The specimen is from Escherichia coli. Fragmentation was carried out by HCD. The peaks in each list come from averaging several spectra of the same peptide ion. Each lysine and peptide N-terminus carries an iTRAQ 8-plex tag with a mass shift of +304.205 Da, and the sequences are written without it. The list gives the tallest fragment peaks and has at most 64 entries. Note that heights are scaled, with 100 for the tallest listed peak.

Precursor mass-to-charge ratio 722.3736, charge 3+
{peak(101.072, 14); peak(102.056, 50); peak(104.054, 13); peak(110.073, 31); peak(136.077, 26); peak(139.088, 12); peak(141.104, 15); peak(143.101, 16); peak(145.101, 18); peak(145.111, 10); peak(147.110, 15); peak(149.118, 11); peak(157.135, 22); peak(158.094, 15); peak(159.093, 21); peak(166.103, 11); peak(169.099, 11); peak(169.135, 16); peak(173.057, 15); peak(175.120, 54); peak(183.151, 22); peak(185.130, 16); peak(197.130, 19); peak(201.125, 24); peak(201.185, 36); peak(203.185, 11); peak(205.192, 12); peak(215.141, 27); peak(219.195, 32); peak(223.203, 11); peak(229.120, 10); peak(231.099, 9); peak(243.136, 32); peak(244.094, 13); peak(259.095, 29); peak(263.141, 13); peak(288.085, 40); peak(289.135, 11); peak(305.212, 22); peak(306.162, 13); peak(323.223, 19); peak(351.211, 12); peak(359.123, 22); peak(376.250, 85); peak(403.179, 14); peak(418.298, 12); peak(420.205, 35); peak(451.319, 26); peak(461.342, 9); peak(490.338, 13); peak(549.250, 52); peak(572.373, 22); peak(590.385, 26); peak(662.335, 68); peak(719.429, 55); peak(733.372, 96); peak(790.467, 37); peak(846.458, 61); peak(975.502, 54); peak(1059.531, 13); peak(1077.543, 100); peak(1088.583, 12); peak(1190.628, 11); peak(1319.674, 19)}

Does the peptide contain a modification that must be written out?
Yes. To be listed: deamidation on N6.

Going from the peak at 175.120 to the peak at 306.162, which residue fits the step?
With a residue mass of 131.040, methionine (M) matches the gap of 131.042.

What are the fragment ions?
{"1077.54": "b8", "733.37": "y6", "376.25": "b1", "662.34": "y5", "846.46": "y7", "719.43": "b4", "975.50": "y8", "175.12": "y1", "549.25": "y4", "102.06": "immonium E", "288.09": "N[Deamidated]GD internal", "790.47": "b5", "420.21": "y3", "243.14": "IE internal", "215.14": "LT internal", "590.39": "b3", "201.13": "DI-CO internal", "157.14": "LA-CO internal", "305.21": "intact tag", "572.37": "b3-H2O", "359.12": "AN[Deamidated]GD internal", "1319.67": "b10", "197.13": "LT-H2O internal", "185.13": "LA internal", "173.06": "N[Deamidated]G internal", "158.09": "y1-NH3", "403.18": "y3-NH3", "104.05": "immonium M", "1059.53": "b8-H2O", "244.09": "EN internal", "306.16": "y2", "1088.58": "y9", "289.14": "y2-NH3", "1190.63": "b9", "229.12": "DI internal", "461.34": "a2", "231.10": "TE internal"}

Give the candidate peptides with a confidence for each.
ALTEAN[Deamidated]GDIELAIENMR
Confidence: confident
Other candidates: none in contention

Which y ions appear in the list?
y1, y2, y3, y4, y5, y6, y7, y8 and y9.